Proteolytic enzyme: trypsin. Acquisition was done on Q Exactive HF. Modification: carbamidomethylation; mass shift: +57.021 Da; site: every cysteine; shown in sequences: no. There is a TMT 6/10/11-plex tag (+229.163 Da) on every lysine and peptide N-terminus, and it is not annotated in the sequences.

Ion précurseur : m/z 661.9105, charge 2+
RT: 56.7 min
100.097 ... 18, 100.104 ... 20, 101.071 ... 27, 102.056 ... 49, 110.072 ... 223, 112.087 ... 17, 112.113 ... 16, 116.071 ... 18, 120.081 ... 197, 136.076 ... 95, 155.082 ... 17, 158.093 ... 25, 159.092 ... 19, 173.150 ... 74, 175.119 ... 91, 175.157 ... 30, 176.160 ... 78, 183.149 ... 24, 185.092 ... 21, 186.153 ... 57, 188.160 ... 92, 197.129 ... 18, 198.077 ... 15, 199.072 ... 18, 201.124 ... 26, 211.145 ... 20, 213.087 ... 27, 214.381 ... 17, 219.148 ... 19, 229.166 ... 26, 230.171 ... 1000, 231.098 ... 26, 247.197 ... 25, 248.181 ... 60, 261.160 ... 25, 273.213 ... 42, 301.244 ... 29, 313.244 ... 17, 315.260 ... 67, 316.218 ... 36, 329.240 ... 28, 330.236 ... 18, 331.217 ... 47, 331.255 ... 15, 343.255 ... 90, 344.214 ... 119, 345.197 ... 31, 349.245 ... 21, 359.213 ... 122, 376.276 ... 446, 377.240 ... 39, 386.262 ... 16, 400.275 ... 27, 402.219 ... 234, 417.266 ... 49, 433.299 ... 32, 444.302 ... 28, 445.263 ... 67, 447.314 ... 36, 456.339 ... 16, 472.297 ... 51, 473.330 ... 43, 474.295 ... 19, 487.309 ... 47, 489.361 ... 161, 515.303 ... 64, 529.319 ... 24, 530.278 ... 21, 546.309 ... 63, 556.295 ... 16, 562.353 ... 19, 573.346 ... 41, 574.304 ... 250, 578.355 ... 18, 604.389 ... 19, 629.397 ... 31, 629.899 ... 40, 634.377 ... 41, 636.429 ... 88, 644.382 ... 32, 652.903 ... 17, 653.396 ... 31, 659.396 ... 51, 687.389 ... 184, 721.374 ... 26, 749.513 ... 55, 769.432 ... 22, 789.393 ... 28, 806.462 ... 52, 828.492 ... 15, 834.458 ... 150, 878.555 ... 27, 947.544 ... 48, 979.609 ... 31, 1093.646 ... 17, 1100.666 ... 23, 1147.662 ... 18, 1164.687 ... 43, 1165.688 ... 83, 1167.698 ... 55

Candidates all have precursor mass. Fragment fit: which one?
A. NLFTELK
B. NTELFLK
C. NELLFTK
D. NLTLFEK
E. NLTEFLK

The answer is B. Compare the matched b and y ions: 6 for A, 12 for B, 4 for C, 4 for D and 8 for E.

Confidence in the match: 0.99
Interpreted peaks: 102.056 imm. E, 120.081 imm. F, 230.171 tag ion, 316.218 a1, 344.214 b1, 376.276 y1, 417.266 a2, 445.263 b2, 489.361 y2, 546.309 a3, 556.295 b3-H2O, 574.304 b3, 636.429 y3, 652.903 precursor-H2O++, 653.396 precursor-NH3++, 659.396 a4, 687.389 b4, 749.513 y4, 806.462 a5, 834.458 b5, 878.555 y5, 947.544 b6, 979.609 y6